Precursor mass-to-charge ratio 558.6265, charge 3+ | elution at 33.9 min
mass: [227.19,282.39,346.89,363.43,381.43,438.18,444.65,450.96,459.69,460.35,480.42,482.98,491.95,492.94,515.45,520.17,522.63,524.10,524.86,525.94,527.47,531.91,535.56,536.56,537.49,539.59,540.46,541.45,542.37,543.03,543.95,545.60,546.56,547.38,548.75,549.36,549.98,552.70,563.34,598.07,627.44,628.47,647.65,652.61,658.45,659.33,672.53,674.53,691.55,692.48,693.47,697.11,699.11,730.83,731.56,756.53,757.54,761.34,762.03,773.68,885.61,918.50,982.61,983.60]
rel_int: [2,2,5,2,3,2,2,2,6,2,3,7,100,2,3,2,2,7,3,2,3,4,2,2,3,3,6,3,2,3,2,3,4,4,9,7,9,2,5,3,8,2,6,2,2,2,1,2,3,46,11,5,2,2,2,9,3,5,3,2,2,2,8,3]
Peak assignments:
- 491.95: y8²⁺
- 692.48: b6
- 693.47: b6 13C
- 756.53: y6
- 627.44: y5
- 982.61: y8
- 563.34: b5
- 697.11: b12²⁺
- 381.43: y3
- 480.42: y4
- 983.60: y8 13C
- 757.54: y6 13C
- 918.50: b8
- 628.47: y5 13C
Hits:
1. K[+6.0201]VEEAEPEEFVVEK[+6.0201] | 0.99
Modifications: a heavy SILAC label on K1 and a heavy SILAC label on K14
Elemental formula: C62[13C]12H116N16O27
Precursor error: -1.3 ppm
Explained intensity: 56%
Source protein: Chromobox protein homolog 3 (CBX3, Q13185)
Measured neutral mass: 1672.858 Da
Order taken from the database: K1-A5, P7-E8, E13-K14

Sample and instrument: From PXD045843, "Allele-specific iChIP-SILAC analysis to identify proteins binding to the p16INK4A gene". The biological source of the sample is Homo sapiens. Enzymatic digestion was performed using trypsin. Acquisition: CID on LTQ Orbitrap Velos. Fragment m/z values are accurate only to about 0.5.